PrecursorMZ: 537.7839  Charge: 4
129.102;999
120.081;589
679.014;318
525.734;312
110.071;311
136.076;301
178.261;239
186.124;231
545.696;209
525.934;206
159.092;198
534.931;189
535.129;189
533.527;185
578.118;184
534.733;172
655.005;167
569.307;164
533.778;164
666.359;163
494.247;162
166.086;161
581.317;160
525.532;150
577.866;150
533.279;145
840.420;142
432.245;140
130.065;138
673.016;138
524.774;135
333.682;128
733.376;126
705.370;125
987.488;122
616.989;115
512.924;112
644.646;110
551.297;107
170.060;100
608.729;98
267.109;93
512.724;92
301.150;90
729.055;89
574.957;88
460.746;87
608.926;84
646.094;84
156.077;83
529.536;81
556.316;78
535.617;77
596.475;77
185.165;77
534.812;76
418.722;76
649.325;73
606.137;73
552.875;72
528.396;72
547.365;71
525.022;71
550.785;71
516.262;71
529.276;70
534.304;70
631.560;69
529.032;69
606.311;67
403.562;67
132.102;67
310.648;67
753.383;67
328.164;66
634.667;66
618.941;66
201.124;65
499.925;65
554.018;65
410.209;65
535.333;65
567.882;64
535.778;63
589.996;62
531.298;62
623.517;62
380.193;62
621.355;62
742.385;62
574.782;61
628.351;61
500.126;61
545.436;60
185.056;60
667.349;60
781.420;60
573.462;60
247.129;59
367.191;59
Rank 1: GKDKSKEFQLFSSPHGKDL, probability 0.99
Chemical formula: C96H150N26O30
Intensity explained: 34%
Cleavages seen: 12 of 18
Source protein: Serotransferrin (TF, P02787)
Residues whose order the peaks leave open: G1-K2, K4-F8, G16-K17
What each peak is: 110.071 immonium H, 120.081 immonium F, 132.102 y1, 186.124 b2, 247.129 y2, 301.150 b3, 333.682 y6++, 432.245 y4, 460.746 b8++, 494.247 y9++, 516.262 b9-NH3++, 524.774 b9++, 533.279 parent-H2O++++, 533.527 parent-NH3++++, 533.778 parent-NH3++++ isotope, 550.785 y10++, 551.297 y5-H2O, 569.307 y5, 581.317 b10++, 606.311 y11-NH3++, 634.667 b17+++, 649.325 y6-NH3, 655.005 y17+++, 666.359 y6, 673.016 b18+++, 733.376 b13-NH3++, 753.383 y7, 840.420 y8, 987.488 y9

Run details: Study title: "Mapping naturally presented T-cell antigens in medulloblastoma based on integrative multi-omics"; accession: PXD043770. organism=Homo sapiens. Measurement was carried out with no protease digestion. Instrument and fragmentation method: Orbitrap Fusion Lumos, HCD.